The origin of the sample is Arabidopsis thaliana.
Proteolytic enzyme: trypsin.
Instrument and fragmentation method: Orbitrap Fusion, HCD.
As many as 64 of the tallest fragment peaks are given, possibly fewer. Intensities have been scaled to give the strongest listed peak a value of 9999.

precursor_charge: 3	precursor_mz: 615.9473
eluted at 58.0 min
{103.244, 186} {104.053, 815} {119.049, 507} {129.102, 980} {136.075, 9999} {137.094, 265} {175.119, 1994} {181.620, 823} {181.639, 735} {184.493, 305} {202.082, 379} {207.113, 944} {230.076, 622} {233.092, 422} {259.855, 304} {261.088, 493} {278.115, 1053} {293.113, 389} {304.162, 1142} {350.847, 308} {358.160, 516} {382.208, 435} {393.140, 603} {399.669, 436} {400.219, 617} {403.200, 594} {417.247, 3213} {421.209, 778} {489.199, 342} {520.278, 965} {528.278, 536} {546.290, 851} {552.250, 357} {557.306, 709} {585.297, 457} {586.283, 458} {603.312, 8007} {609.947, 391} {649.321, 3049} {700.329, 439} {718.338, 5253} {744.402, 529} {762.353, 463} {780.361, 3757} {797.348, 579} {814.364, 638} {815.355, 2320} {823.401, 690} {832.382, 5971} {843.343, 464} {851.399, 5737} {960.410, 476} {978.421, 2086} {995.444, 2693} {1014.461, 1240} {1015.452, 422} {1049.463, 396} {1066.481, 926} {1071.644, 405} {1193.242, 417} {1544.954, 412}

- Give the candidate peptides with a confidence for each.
  KYEVEMAYNDGELER - high, 99%

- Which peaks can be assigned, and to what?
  [(175.12, "y1"), (304.16, "y2"), (417.25, "y3"), (546.29, "y4"), (603.31, "y5"), (718.34, "y6"), (832.38, "y7"), (995.44, "y8"), (1066.48, "y9"), (421.21, "b3"), (520.28, "b4"), (649.32, "b5"), (780.36, "b6"), (851.40, "b7"), (1014.46, "b8"), (400.22, "y3-NH3"), (528.28, "y4-H2O"), (585.30, "y5-H2O"), (586.28, "y5-NH3"), (700.33, "y6-H2O"), (814.36, "y7-H2O"), (815.36, "y7-NH3"), (978.42, "y8-NH3"), (1049.46, "y9-NH3"), (403.20, "b3-H2O"), (762.35, "b6-H2O"), (823.40, "a7"), (609.95, "prec-H2O 3+"), (202.08, "int ND-CO"), (230.08, "int ND"), (278.12, "int YN"), (293.11, "int YE"), (358.16, "int EVE"), (393.14, "int YND"), (489.20, "int EVEM"), (104.05, "immonium M"), (136.08, "immonium Y")]

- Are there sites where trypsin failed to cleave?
  1 skipped, after K1.

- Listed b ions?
  b3, b4, b5, b6, b7 and b8.

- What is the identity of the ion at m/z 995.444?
  m/z 995.444 is y8: the last 8 residues (YNDGELER), charge 1+.